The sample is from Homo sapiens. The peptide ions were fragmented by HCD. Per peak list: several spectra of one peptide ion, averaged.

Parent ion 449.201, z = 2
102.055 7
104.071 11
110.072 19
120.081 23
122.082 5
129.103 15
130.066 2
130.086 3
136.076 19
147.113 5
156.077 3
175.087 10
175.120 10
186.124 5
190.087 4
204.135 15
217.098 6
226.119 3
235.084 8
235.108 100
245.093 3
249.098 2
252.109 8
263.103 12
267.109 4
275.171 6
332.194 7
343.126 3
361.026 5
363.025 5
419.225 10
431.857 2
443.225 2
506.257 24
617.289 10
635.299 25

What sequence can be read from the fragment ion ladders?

The precursor at m/z 449.201 with charge 2+ has a neutral mass of 896.387 Da.

y series | from C-terminus | start H2O + H+ (19.018):
y1 147.113: +128.095 = K
y2 204.135: +57.022 = G
y3 275.171: +71.036 = A
y4 332.194: +57.023 = G
y5 419.225: +87.031 = S
y6 506.257: +87.032 = S
y7 635.299: +129.042 = E
Gap from the last y ion to MH+: 262.10 = maybe D + F, or M + M; order not shown

Partial sequence: <262.10>ESSGAGK.

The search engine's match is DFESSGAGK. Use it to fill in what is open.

Gap 262.10 -> DF (262.095)
Its calculated mass is 896.388 Da, and the precursor gives 896.387.

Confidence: confident
Matched peaks:
147.11 → y1
204.14 → y2
275.17 → y3
332.19 → y4
419.23 → y5
506.26 → y6
635.30 → y7
263.10 → b2
129.10 → y1-H2O
130.09 → y1-NH3
186.12 → y2-H2O
617.29 → y7-H2O
245.09 → b2-H2O
235.11 → a2
102.06 → imm E
120.08 → imm F